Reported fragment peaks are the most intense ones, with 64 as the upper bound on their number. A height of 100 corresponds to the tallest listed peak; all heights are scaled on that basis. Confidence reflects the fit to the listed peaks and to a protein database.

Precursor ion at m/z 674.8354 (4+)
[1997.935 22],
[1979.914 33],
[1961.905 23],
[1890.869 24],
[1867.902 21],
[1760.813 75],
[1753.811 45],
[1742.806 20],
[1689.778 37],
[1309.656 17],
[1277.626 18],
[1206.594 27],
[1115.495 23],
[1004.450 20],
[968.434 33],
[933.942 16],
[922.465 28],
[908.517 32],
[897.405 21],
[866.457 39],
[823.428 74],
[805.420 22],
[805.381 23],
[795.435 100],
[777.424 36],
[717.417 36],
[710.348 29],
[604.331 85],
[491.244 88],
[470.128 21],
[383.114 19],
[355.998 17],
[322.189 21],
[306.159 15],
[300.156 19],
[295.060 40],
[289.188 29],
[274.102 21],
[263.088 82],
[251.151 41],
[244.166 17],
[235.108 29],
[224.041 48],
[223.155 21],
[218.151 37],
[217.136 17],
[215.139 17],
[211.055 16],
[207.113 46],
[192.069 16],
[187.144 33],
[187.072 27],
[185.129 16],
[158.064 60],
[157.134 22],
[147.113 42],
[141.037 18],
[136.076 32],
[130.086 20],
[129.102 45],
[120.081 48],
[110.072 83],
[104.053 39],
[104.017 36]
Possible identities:
#1 HLKDESIIASMGHTDADSALLSDAAK (90%)
PTMs: none | Molecular formula: C113H186N32O42S | Explained intensity: 51% | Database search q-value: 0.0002 | Source protein: N-acetylglucosamine-6-phosphate deacetylase (nagA, O34450) | Position in protein: 190-215 | Neutral mass: 2695.312 Da | Residues whose order the peaks leave open: H1-L2, K3-S6, S10-H13, T14-A19, S22-D23
Ions assigned: Imm-M = 104.053; Imm-H = 110.072; y1-H2O+ = 129.102; y1-NH3+ = 130.086; y1+ = 147.113; int. IA-CO = 157.134; int. IA = 185.129; int. DA = 187.072; y2+ = 218.151; a2+ = 223.155; b2+ = 251.151; int. ADS = 274.102; y3+ = 289.188; y5+ = 491.244; y6+ = 604.331; b6+ = 710.348; y7+ = 717.417; a7+ = 795.435; b7-H2O+ = 805.420; b7+ = 823.428; y13+ = 1277.626; y17+ = 1689.778; y18-H2O+ = 1742.806; y18+ = 1760.813; b18-H2O+ = 1890.869; b19-H2O+ = 1961.905; b19+ = 1979.914

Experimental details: The sample was obtained from Bacillus subtilis subsp. subtilis str. 168. Sample details: strain: 168. The proteins underwent trypsin digestion. Analysis was carried out on Q Exactive.